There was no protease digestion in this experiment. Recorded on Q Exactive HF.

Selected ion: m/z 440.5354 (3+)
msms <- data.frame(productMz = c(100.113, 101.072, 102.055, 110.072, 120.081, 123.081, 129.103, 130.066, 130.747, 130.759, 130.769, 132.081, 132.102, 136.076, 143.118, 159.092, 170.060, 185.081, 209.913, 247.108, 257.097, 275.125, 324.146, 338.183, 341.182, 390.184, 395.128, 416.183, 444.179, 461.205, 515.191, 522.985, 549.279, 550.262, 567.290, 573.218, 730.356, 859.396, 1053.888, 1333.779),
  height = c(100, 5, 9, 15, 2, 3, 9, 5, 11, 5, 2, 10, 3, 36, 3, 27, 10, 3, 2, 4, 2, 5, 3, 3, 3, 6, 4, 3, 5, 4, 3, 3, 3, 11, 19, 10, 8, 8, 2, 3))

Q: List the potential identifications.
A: WHHEYQTRY
Certainty: 0.99

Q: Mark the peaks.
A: 101.072: imm. Q; 102.055: imm. E; 110.072: imm. H; 136.076: imm. Y; 159.092: imm. W; 324.146: b(2); 338.183: y(2); 461.205: b(3); 549.279: y(4)-H2O; 550.262: y(4)-NH3; 567.290: y(4); 730.356: y(5); 859.396: y(6)

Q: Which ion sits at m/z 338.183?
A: m/z 338.183 = y(2); the last 2 residues (RY), charge 1+.

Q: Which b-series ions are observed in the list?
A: b2 and b3.